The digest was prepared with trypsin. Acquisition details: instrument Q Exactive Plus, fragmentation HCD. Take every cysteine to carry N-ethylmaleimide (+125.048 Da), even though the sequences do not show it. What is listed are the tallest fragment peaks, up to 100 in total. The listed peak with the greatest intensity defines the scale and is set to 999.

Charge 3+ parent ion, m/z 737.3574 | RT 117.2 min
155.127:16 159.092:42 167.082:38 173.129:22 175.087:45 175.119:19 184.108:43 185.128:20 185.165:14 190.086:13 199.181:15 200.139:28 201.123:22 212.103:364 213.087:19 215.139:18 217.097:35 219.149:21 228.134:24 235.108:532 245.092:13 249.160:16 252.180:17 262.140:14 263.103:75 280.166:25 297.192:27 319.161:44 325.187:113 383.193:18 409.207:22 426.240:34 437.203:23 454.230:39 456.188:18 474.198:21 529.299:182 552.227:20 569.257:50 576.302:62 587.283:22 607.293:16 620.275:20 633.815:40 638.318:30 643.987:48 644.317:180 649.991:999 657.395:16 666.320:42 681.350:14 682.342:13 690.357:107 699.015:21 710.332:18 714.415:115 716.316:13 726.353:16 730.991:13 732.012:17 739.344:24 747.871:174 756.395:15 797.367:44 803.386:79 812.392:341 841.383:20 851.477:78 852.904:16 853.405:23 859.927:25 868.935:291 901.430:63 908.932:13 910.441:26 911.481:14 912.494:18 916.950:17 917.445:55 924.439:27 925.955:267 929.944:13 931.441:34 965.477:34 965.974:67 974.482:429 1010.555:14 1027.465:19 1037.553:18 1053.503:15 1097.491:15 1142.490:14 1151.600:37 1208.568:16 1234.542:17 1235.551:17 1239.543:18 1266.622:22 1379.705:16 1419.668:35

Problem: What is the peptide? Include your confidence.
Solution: DFPNIEDLDNWHGKPLGDK
P(correct): 99%

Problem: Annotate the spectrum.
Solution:
mz,ion
159.09,W immonium
184.11,int PN-CO
200.14,int NI-CO
212.10,int PN
228.13,int NI
235.11,a2
245.09,b2-H2O
262.14,y2
263.10,b2
319.16,y3
325.19,int PNI
383.19,int PLGD
426.24,y8^2
454.23,int PNIE
456.19,b4-H2O
474.20,b4
529.30,y5
569.26,int PNIED
576.30,y10^2
587.28,b5
633.82,y11^2
649.99,y17^3
657.40,y6
681.35,y12-H2O^2
682.34,int PNIEDL
690.36,y12^2
699.02,y18^3
714.42,y7
747.87,y13^2
803.39,y14-H2O^2
812.39,y14^2
841.38,b14^2
851.48,y8
859.93,y15-H2O^2
868.94,y15^2
916.95,y16-H2O^2
917.45,y16-NH3^2
925.96,y16^2
965.48,y17-H2O^2
965.97,y17-H2O^2 13C
974.48,y17^2
1037.55,y9
1151.60,y10
1266.62,y11
1379.71,y12